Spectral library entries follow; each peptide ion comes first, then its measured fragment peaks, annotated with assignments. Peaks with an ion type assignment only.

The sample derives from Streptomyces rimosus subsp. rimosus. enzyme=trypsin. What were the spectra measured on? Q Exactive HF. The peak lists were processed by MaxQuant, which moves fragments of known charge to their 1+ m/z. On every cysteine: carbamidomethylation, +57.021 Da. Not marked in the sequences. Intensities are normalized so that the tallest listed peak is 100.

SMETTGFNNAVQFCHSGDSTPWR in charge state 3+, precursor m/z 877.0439
185.093 13 int. TT-18
191.085 67 a2
203.103 10 int. TT
213.088 14 int. ET-18
219.080 53 b2
229.093 8 int. NN
231.098 12 int. ET
261.091 9 int. ME
300.132 13 int. NNA
348.123 19 b3
441.226 9 y3-17
449.170 6 b4
458.254 28 y3
532.207 10 b5-18
646.333 58 y5
730.315 8 y12-18^2+
818.381 30 y7
905.412 47 y8
1011.958 11 y17^2+
1031.957 7 y18-17^2+
1042.474 58 y9
1141.515 7 y20^2+
1197.522 6 y21-17^2+
1202.502 45 y10
1349.572 87 y11
1460.599 20 y12-17
1477.633 100 y12
1576.700 63 y13
1647.739 37 y14
1761.779 23 y15
1858.799 11 y16-17
1875.823 43 y16
2005.871 6 y17-17
2062.885 10 y18-17
2079.915 57 y18
2163.948 11 y19-17
2180.966 31 y19
2282.007 18 y20
Certainty: 0.99

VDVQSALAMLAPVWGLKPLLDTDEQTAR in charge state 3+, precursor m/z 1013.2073
215.103 10 b2
216.098 3 int. QS
228.135 8 int. VQ
268.166 3 int. APV
272.160 3 int. SAL
314.170 8 b3
316.169 8 int. LAM
343.162 5 int. DVQ
387.208 6 int. ALAM
440.230 8 int. PVWG
442.227 4 b4
475.263 3 y4
529.263 3 b5
553.314 9 int. PVWGL
582.288 3 b6-18
600.297 6 b6
604.305 13 y5
681.409 9 int. PVWGLK
685.354 6 y12-17^2+
713.381 4 b7
766.406 3 b8-18
784.423 5 b8
820.379 16 y7
915.458 3 b9
935.406 7 y8
1048.490 5 y9
1241.612 3 y11-17
1258.629 97 y11
1298.705 6 y24^2+
1386.724 26 y12
1499.810 7 y13
1556.829 31 y14
1742.908 31 y15
1841.980 6 y16
1921.009 4 y17-18
1939.031 100 y17
2010.067 43 y18
2123.153 24 y19
2254.192 39 y20
2325.229 50 y21
2438.315 27 y22
2596.379 15 y24
2724.439 4 y25
Certainty: 0.99

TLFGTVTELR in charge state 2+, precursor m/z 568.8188
84.045 4 imm(E-18)
86.097 32 imm(L/I)
102.055 3 imm(E)
112.087 2 imm(R-17)
120.081 32 imm(F)
158.093 1 y1-17
159.078 1 int. GT
173.129 3 int. TV-28
175.120 11 y1
177.103 2 int. FG-28
187.145 100 a2
197.129 1 b2-18
201.124 2 int. TV
205.098 4 int. FG
215.140 29 b2
271.177 1 y2-17
288.137 2 int. FGT-18
288.204 11 y2
306.145 3 int. FGT
379.216 2 y7-18^2+
417.247 2 y3
501.269 2 y4-17
518.295 14 y4
617.367 9 y5
700.400 4 y6-18
718.412 9 y6
757.426 4 y7-18
775.433 41 y7
904.492 11 y8-18
922.501 73 y8
Certainty: 0.99

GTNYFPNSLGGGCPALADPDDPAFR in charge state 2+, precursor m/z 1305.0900
212.104 4 int. PN
250.119 3 int. NY-28
255.110 4 b3-18
273.120 8 b3
278.114 2 int. NY
281.125 2 int. PNS-18
299.136 5 int. PNS
322.190 2 y2
408.191 9 a4
425.183 2 int. NYF
436.185 7 b4
468.248 2 int. PALAD
473.255 2 y4-17
490.279 100 y4
555.258 5 a5
565.240 2 b5-18
566.227 3 b5-17
583.253 5 b5
605.307 17 y5
800.359 2 y7-17
817.386 88 y7
914.400 1 y8-18
932.414 12 y8
977.444 2 b9-17
1003.450 10 y9
1116.540 6 y10
1284.627 29 y12
1444.656 5 y13
1501.678 7 y14
1558.698 9 y15
1615.721 32 y16
1728.807 9 y17
1815.824 3 y18
1929.873 3 y19
2008.920 3 y20-18
2009.893 3 y20-17
2026.934 12 y20
2027.928 17 y20 isotope
2174.006 2 y21
Certainty: 0.99